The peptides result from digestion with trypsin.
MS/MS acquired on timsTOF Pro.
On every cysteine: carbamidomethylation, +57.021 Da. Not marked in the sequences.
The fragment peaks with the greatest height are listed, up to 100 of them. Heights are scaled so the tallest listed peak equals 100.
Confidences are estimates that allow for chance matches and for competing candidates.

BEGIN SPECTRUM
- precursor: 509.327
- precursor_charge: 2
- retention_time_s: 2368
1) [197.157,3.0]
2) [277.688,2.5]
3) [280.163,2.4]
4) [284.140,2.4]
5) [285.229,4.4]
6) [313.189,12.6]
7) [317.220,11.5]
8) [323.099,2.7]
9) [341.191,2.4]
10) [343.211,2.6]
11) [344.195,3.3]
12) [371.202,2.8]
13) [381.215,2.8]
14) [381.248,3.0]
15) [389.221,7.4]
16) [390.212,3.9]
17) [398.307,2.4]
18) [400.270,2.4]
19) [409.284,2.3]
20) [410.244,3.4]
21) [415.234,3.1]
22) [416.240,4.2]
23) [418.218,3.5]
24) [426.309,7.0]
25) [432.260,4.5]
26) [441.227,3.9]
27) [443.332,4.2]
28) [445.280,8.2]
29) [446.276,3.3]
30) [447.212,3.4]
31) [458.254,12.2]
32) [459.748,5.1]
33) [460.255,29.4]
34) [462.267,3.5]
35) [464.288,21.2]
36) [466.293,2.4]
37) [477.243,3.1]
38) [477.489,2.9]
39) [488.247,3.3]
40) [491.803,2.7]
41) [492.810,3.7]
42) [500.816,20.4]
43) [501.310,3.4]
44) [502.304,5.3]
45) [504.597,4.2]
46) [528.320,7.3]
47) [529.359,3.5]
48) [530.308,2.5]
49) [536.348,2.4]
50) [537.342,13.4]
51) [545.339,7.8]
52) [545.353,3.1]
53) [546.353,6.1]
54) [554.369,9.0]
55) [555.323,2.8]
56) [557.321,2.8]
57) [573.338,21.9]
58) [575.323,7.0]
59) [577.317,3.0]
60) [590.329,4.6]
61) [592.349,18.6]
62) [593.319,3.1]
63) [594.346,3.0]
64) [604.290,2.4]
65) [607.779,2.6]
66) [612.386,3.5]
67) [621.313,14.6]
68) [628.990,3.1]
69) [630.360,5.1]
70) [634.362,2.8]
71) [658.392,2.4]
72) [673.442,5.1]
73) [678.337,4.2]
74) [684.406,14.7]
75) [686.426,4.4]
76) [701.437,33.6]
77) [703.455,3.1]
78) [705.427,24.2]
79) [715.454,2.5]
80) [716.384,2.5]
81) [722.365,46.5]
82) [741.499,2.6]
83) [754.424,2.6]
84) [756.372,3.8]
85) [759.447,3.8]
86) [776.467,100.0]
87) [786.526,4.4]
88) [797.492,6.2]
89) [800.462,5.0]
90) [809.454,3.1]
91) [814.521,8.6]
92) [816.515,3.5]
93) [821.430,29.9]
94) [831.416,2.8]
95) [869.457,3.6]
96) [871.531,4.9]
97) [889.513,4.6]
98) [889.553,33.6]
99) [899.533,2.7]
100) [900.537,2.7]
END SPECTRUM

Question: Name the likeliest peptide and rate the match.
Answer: {"KLALQFIGK": "99%"}

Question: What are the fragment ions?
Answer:
- y(3), 317.22
- y(4), 464.29
- y(5), 592.35
- y(6), 705.43
- y(7), 776.47
- y(8), 889.55
- y(8)²⁺, 445.28
- b(4), 426.31
- b(5), 554.37
- b(5)²⁺, 277.69
- b(6), 701.44
- b(7), 814.52
- y(4)-H2O, 446.28
- y(5)-NH3, 575.32
- y(7)-NH3, 759.45
- b(4)-NH3, 409.28
- b(5)-NH3, 537.34
- b(6)-NH3, 684.41
- b(7)-NH3, 797.49
- a(3), 285.23
- a(6), 673.44
- a(7), 786.53
- precursor-NH3²⁺, 500.82
- int(ALQ), 313.19
- int(LQF), 389.22
- int(ALQF), 460.26
- int(LQFI), 502.30

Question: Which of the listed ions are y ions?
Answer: y3, y4, y5, y6, y7 and y8.

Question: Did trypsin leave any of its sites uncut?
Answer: 1, on the C-terminal side of K1.

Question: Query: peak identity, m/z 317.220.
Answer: The signal at m/z 317.220 corresponds to y(3), namely the last 3 residues (IGK), charge 1+.